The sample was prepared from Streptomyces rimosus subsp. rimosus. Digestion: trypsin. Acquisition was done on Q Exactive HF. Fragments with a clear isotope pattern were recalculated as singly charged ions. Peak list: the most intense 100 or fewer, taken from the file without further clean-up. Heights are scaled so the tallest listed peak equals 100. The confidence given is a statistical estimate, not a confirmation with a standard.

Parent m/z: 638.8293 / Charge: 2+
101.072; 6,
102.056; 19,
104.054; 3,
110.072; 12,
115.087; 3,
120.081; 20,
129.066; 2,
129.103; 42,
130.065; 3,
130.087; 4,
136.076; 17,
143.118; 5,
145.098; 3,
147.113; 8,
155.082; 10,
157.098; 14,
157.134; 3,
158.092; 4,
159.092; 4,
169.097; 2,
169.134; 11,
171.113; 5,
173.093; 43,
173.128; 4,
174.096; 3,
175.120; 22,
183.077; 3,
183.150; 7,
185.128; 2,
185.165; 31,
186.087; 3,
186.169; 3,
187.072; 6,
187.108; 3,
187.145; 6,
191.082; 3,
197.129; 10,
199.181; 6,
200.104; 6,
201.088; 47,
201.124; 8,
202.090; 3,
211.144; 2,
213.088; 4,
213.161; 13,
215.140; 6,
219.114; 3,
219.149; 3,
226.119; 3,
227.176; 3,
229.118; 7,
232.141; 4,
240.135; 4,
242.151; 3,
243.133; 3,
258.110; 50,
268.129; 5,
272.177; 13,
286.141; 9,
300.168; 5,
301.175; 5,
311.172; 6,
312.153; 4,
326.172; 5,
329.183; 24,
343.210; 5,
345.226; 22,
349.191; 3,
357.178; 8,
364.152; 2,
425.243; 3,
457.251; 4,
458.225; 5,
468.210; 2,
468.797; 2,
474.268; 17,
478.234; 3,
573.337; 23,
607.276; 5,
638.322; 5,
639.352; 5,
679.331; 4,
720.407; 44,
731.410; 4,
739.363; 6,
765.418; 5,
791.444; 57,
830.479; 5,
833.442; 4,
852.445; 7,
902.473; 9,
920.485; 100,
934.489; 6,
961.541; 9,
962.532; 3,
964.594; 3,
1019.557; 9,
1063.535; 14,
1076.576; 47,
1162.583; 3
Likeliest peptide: AEGVEAFVEGLR
Confidence in the match: near certain, 99%
Chemical formula: C56H89N15O19
Bonds covered: 9 of 11
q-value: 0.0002
Protein: Glutamate--cysteine ligase (SRIMR7_06365, A0ABY3YVT5)
Taxon: Streptomyces rimosus
Order taken from the database: A1-E2, G10-L11
Annotation:
* 175.12 = y1
* 345.23 = y3
* 474.27 = y4
* 573.34 = y5
* 720.41 = y6
* 791.44 = y7
* 920.49 = y8
* 1019.56 = y9
* 1076.58 = y10
* 201.09 = b2
* 258.11 = b3
* 357.18 = b4
* 158.09 = y1-NH3
* 902.47 = y8-H2O
* 183.08 = b2-H2O
* 468.21 = b5-H2O
* 173.09 = a2
* 329.18 = a4
* 129.10 = int. GV-CO
* 143.12 = int. GL-CO
* 157.10 = int. GV
* 171.11 = int. GL
* 187.07 = int. EG
* 201.12 = int. VE-CO
* 219.11 = int. AF
* 229.12 = int. VE
* 268.13 = int. EGV-H2O
* 286.14 = int. EGV
* 102.06 = immonium E
* 120.08 = immonium F
* 174.10 = a2 iso1
* 202.09 = b2 iso1